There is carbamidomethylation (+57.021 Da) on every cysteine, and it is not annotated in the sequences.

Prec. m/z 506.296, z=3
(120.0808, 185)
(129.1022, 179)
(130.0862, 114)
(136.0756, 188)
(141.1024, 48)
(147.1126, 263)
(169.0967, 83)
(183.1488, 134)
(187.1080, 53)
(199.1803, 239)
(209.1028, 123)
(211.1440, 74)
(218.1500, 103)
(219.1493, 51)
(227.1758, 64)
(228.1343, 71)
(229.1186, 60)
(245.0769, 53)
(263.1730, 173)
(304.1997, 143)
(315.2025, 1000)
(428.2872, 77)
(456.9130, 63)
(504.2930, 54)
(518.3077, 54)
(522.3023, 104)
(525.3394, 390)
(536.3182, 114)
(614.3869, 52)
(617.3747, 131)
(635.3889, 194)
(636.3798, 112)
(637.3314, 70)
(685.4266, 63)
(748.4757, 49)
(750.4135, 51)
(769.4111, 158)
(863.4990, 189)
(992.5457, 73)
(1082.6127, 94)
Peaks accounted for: 147.1126 (y1 +K), 218.1500 (y2 +A), 315.2025 (y3 +P), 428.2872 (y4 +L), 525.3394 (y5 +P), 263.1730 (y5^2+), 769.4111 (y7 +DE), 1082.6127 (y10 +TVL), 227.1758 (b2 +LL), 536.3182 (b5 +AHT), 635.3889 (b6 +V), 748.4757 (b7 +L), 863.4990 (b8 +D), 992.5457 (b9 +E), 129.1022 (y1-H2O), 130.0862 (y1-NH3), 636.3798 (y6-H2O), 518.3077 (b5-H2O), 617.3747 (b6-H2O), 199.1803 (a2), 141.1024 (int PA-CO), 169.0967 (int PA), 183.1488 (int PL-CO), 209.1028 (int AH), 211.1440 (int PL), 229.1186 (int LD), 245.0769 (int DE)
Putative peptide: LLAHTVLDEPLPAK
Est. probability: 99%
PTMs: none; Elemental formula: C70H117N17O20; Theoretical neutral mass: 1515.8661 Da; Matched intensity: 79%; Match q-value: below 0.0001; Measured neutral mass: 1515.866 Da

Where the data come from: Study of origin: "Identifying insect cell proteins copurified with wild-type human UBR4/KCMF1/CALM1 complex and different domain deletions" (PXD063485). The sample was taken from Trichoplusia ni. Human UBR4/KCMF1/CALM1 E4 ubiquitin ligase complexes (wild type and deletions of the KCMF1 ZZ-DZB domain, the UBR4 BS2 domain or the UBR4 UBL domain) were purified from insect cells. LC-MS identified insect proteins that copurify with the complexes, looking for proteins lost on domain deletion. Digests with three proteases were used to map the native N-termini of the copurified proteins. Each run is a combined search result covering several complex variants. Sample details: strain: High Five cells; material: purified recombinant human UBR4/KCMF1/CALM1 complex with copurified insect proteins; extract: HisTrap affinity and size-exclusion purification. Digestion of the proteins employed trypsin. Instrument = Orbitrap Exploris 480; fragmentation = HCD.